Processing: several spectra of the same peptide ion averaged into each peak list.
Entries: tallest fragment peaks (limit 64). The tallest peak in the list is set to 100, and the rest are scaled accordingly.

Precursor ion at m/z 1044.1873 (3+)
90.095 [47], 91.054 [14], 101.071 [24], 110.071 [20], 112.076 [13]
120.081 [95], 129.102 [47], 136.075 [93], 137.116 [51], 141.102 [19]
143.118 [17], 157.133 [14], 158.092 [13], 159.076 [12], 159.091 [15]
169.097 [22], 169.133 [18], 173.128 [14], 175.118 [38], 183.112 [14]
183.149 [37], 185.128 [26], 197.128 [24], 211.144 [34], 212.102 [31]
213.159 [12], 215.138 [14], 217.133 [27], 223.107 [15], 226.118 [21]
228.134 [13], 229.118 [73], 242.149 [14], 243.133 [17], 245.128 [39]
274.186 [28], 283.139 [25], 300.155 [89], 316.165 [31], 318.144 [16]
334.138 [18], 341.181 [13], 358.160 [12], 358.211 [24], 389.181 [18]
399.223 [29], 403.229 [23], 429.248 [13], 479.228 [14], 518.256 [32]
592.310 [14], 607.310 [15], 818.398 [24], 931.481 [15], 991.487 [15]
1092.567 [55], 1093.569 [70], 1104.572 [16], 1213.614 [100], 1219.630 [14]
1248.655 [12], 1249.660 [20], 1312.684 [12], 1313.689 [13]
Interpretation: LPFAYAKDGISYTFSIVPNALGKDDEVR + 2 × a sodium ion in place of a proton (+21.982 Da) (site open)
Probability correct: 90%
Could also be: n/a
Taxon: Escherichia coli
Peak annotations:
90.095 [47] ?, 91.054 [14] ?, 101.071 [24] ?, 110.071 [20] ?, 112.076 [13] ?
120.081 [95] Imm-F, 129.102 [47] ?, 136.075 [93] Imm-Y, 137.116 [51] ?, 141.102 [19] ?
143.118 [17] ?, 157.133 [14] ?, 158.092 [13] y1-NH3, 159.076 [12] ?, 159.091 [15] ?
169.097 [22] ?, 169.133 [18] ?, 173.128 [14] ?, 175.118 [38] y1, 183.112 [14] ?
183.149 [37] a2, 185.128 [26] ?, 197.128 [24] ?, 211.144 [34] b2, 212.102 [31] ?
213.159 [12] ?, 215.138 [14] ?, 217.133 [27] ?, 223.107 [15] ?, 226.118 [21] ?
228.134 [13] ?, 229.118 [73] ?, 242.149 [14] int. ALG, 243.133 [17] ?, 245.128 [39] ?
274.186 [28] y2, 283.139 [25] int. PNA, 300.155 [89] ?, 316.165 [31] int. PFA, 318.144 [16] ?
334.138 [18] ?, 341.181 [13] ?, 358.160 [12] ?, 358.211 [24] b3, 389.181 [18] ?
399.223 [29] ?, 403.229 [23] y3, 429.248 [13] b4, 479.228 [14] int. PFAY, 518.256 [32] y4
592.310 [14] b5, 607.310 [15] y11(2+), 818.398 [24] y7, 931.481 [15] y8, 991.487 [15] ?
1092.567 [55] ?, 1093.569 [70] ?, 1104.572 [16] ?, 1213.614 [100] y11, 1219.630 [14] ?
1248.655 [12] ?, 1249.660 [20] ?, 1312.684 [12] y12, 1313.689 [13] y12 M+1

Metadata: Sample: Escherichia coli. Ion dissociation was performed by HCD.